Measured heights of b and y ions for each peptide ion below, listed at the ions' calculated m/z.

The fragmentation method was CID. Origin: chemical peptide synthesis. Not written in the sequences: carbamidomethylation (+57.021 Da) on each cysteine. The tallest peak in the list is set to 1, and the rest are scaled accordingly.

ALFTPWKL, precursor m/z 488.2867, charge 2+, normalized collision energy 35
185.128=0.290 b(2)
260.197=0.080 y(2)
332.197=0.150 b(3)
396.226=0.280 y(6)++
422.739=0.120 b(7)++
433.245=0.370 b(4)
446.276=0.030 y(3)
452.768=0.040 y(7)++
530.297=0.020 b(5)
543.329=0.560 y(4)
644.377=0.400 y(5)
716.377=0.100 b(6)
791.445=1.000 y(6)
844.472=0.240 b(7)

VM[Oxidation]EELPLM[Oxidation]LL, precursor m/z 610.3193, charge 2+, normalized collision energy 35
245.186=0.070 y(2)
247.111=0.020 b(2)
376.154=0.030 b(3)
392.221=0.060 y(3)
505.305=0.100 y(4)
602.358=1.000 y(5)
618.280=0.390 b(5)
715.333=0.090 b(6)
828.417=0.080 b(7)
975.453=0.310 b(8)
1088.537=0.070 b(9)

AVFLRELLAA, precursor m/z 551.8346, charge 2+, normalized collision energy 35
161.092=0.040 y(2)
171.113=0.020 b(2)
274.176=0.090 y(3)
318.181=0.020 b(3)
387.260=0.020 y(4)
415.250=0.130 b(7)++
431.265=0.020 b(4)
466.782=0.200 y(8)++
471.792=0.240 b(8)++
507.311=1.000 b(9)++
516.303=0.110 y(5)
587.366=0.030 b(5)
672.404=0.050 y(6)
716.409=0.020 b(6)
785.488=0.030 y(7)
829.493=0.300 b(7)
932.556=0.080 y(8)
942.577=0.530 b(8)
1013.614=0.010 b(9)

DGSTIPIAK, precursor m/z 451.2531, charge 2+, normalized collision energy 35
173.056=0.143 b(2)
260.088=0.357 b(3)
361.135=0.071 b(4)
365.229=0.143 y(7)++
428.287=1.000 y(4)
474.219=0.286 b(5)
541.371=0.428 y(5)
642.419=0.786 y(6)
729.451=0.286 y(7)
755.393=0.071 b(8)

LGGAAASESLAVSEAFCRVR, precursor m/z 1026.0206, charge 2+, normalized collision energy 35
370.208=0.068 b(5)
430.288=0.114 y(3)
441.246=0.091 b(6)
528.278=0.068 b(7)
590.319=0.182 y(4)
597.806=0.091 y(10)++
654.348=0.227 y(11)++
657.320=0.114 b(8)
697.864=1.000 y(12)++
737.388=0.068 y(5)
744.352=0.091 b(9)
762.385=0.227 y(13)++
805.901=0.091 y(14)++
808.425=0.818 y(6)
841.420=0.341 y(15)++
857.436=0.136 b(10)
876.939=0.295 y(16)++
912.457=0.295 y(17)++
928.473=0.114 b(11)
937.467=0.205 y(7)
938.965=0.136 b(19)++
940.968=0.500 y(18)++
969.479=0.227 y(19)++
1114.574=0.023 b(13)
1123.568=0.182 y(9)
1194.605=0.159 y(10)
1243.616=0.068 b(14)
1307.689=0.045 y(11)
1314.654=0.045 b(15)
1394.721=0.159 y(12)
1461.722=0.068 b(16)
1523.763=0.045 y(13)
1610.796=0.068 y(14)
1621.753=0.068 b(17)
1681.833=0.045 y(15)
1777.854=0.136 b(18)
1876.922=0.273 b(19)

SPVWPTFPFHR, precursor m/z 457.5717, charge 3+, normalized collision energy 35
175.119=0.070 y(1)
185.092=0.080 b(2)
278.653=1.000 y(4)++
284.160=0.120 b(3)
312.178=0.140 y(2)
352.187=0.150 y(5)++
402.711=0.020 y(6)++
451.238=0.190 y(7)++
470.240=0.110 b(4)
544.277=0.420 y(8)++
556.299=0.890 y(4)
567.293=0.020 b(5)
593.811=0.240 y(9)++
598.798=0.010 b(10)++
642.338=0.020 y(10)++
668.340=0.260 b(6)
703.367=0.110 y(5)
804.415=0.030 y(6)
815.409=0.250 b(7)
901.468=0.080 y(7)

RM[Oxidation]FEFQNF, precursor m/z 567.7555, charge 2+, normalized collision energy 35
166.086=0.060 y(1)
280.129=0.280 y(2)
304.144=0.040 b(2)
364.165=0.040 b(5)++
408.188=0.080 y(3)
428.195=0.160 b(6)++
451.212=0.050 b(3)
485.216=1.000 b(7)++
555.256=0.140 y(4)
580.255=0.240 b(4)
684.299=0.020 y(5)
727.323=0.210 b(5)
831.367=0.020 y(6)
855.382=0.620 b(6)
969.425=0.170 b(7)

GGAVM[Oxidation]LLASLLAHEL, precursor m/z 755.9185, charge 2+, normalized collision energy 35
261.145=0.010 y(2)
285.156=0.020 b(4)
398.203=0.230 y(3)
427.243=0.010 y(8)++
432.191=0.020 b(5)
469.241=0.290 y(4)
540.327=0.020 y(10)++
545.275=0.110 b(6)
582.325=0.380 y(5)
613.844=0.040 y(11)++
625.850=0.730 b(13)++
658.359=0.250 b(7)
663.378=0.100 y(12)++
690.371=0.970 b(14)++
695.409=0.110 y(6)
698.897=0.090 y(13)++
727.408=1.000 y(14)++
729.396=0.310 b(8)
782.441=0.420 y(7)
816.428=0.080 b(9)
853.478=0.410 y(8)
929.512=0.150 b(10)
966.562=0.210 y(9)
1042.597=0.280 b(11)
1079.646=0.120 y(10)
1113.634=0.150 b(12)
1226.681=0.190 y(11)
1250.693=0.140 b(13)

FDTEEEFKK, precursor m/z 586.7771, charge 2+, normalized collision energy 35
263.103=0.190 b(2)
275.208=0.040 y(2)
276.163=0.050 y(4)++
364.150=0.060 b(3)
405.206=0.020 y(6)++
422.276=0.140 y(3)
455.729=1.000 y(7)++
493.193=0.050 b(4)
513.724=0.300 b(8)++
551.319=0.200 y(4)
622.235=0.030 b(5)
680.361=0.330 y(5)
751.278=0.070 b(6)
809.404=0.200 y(6)
898.346=0.070 b(7)
910.452=0.500 y(7)
1025.479=0.120 y(8)
1026.442=0.320 b(8)